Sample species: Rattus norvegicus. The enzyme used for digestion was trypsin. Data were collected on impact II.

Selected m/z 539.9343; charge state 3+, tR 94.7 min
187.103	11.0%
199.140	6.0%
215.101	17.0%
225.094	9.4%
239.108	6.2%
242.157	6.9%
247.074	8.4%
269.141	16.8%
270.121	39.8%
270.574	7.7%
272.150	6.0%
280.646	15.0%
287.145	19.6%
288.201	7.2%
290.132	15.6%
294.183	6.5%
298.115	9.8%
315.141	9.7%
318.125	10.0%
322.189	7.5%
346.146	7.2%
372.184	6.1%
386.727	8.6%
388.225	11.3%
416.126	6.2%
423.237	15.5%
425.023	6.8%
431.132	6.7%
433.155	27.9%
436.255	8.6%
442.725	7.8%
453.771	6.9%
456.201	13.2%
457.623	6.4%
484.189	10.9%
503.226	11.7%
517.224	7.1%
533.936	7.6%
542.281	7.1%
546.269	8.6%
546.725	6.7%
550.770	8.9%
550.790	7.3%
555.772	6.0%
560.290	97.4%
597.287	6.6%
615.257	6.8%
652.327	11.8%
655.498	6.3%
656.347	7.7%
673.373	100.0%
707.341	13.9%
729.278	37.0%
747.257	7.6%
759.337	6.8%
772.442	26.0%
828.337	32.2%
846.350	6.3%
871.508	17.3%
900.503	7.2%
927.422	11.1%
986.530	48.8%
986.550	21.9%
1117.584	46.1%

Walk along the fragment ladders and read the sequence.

The 3+ precursor ion, m/z 539.9343, has neutral mass 1616.781 Da.

y ions: C-terminus first, starting mass water plus a proton (19.018):
y2 322.189: +303.171 = a gap consistent with F + R
y3 423.237: +101.048 = T
y4 560.290: +137.053 = H
y5 673.373: +113.083 = L/I
y6 772.442: +99.069 = V
y7 871.508: +99.066 = V
y8 986.550: +115.042 = D
y9 1117.584: +131.034 = M
What remains between the final y ion and the whole peptide (MH+)? 500.20 = a stretch that the mass alone does not identify

From a start of one proton (1.007), the b ions read from the N-terminal end:
b2 315.141: +314.134 = a gap consistent with Q + W
b(n) 846.350: +531.209 = a stretch that the mass alone does not identify

Given the precursor mass, the b ion at 315.141 and the y ion at 1117.584 break bonds that are 186.07 apart: W

Putting the steps together: [gap 314.134]WMDVVLHT[gap 303.171]. This is not a full sequence. Mass does not tell L from I, so L stands for either.

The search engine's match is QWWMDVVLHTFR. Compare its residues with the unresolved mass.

314.134: QW, 314.138 by calculation
303.171: FR, 303.170 by calculation
Its calculated mass is 1616.792 Da, and the precursor gives 1616.781.

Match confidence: very high
Peak labels: 215.101 [DV internal], 247.074 [MD internal], 280.646 [y4^2], 287.145 [a2], 290.132 [WM-CO internal], 298.115 [b2-NH3], 315.141 [b2], 318.125 [WM internal], 322.189 [y2], 386.727 [y6^2], 423.237 [y3], 436.255 [y7^2], 484.189 [b3-NH3], 533.936 [parent-H2O^3], 542.281 [y4-H2O], 550.790 [y9-NH3^2], 560.290 [y4], 652.327 [y10^2], 656.347 [y5-NH3], 673.373 [y5], 729.278 [b5-H2O], 772.442 [y6], 828.337 [b6-H2O], 846.350 [b6], 871.508 [y7], 927.422 [b7-H2O], 986.550 [y8], 1117.584 [y9]